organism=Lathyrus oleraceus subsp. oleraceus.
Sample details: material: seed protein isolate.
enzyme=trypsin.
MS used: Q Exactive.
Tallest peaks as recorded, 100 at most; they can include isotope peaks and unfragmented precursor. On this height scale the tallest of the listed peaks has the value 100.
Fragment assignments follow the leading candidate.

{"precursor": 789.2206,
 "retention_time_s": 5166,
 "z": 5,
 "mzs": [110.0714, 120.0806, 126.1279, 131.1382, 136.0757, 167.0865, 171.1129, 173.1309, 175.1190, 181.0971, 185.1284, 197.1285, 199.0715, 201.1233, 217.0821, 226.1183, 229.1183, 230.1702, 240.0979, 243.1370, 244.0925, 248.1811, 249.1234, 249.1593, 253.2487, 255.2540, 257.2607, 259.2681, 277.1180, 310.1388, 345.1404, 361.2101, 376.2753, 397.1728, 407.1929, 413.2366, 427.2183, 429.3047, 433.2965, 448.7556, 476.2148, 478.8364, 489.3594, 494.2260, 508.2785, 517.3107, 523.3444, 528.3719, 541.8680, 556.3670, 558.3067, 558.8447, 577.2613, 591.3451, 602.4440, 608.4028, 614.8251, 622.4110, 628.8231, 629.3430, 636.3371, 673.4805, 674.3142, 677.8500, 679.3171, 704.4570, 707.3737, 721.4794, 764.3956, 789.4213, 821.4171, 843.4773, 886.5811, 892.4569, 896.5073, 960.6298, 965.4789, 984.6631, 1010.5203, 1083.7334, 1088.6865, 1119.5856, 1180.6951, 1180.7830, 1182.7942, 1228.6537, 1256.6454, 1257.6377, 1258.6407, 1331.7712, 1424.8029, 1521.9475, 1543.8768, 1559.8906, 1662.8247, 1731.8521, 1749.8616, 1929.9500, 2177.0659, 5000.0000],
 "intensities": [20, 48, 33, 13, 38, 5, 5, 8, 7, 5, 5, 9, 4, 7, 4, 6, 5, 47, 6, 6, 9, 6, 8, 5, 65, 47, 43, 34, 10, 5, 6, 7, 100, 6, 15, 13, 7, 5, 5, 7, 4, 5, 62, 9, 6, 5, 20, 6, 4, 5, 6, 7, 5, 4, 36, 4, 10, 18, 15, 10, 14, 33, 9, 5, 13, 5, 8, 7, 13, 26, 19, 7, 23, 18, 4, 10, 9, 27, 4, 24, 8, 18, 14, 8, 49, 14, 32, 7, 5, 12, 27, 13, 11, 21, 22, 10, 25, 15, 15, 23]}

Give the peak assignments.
{"110.0714": "immonium H", "120.0806": "immonium F", "126.1279": "tag reporter", "131.1382": "tag reporter", "136.0757": "immonium Y", "230.1702": "tag ion", "310.1388": "internal PPD", "345.1404": "internal SEQ", "361.2101": "b1", "376.2753": "y1", "397.1728": "internal PPDS", "407.1929": "internal PPPD", "427.2183": "internal PTLD", "489.3594": "y2", "494.2260": "internal PPPDS", "508.2785": "b2", "602.4440": "y3", "628.8231": "b12++", "636.3371": "b4", "673.4805": "y4", "707.3737": "b5", "764.3956": "b6", "821.4171": "b7", "892.4569": "b8", "960.6298": "y7", "965.4789": "b19-H2O++", "1119.5856": "b11", "1256.6454": "b12", "1257.6377": "b12 13C", "1258.6407": "b12 13C2", "1662.8247": "b16", "1731.8521": "b17-H2O", "1749.8616": "b17", "1929.9500": "b19-H2O"}

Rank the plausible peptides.
[TMT6plex]-MFAGAGGALGGHPPPDSPTLDSSEQVYISSLALLK[TMT6plex]
Confidence: almost certain

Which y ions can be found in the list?
y1, y2, y3, y4 and y7.

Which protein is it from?
Variant 2, multicatalytic endopeptidase (KIW84_060305, A0A9D4W281, Pisum sativum), residues 10 to 44.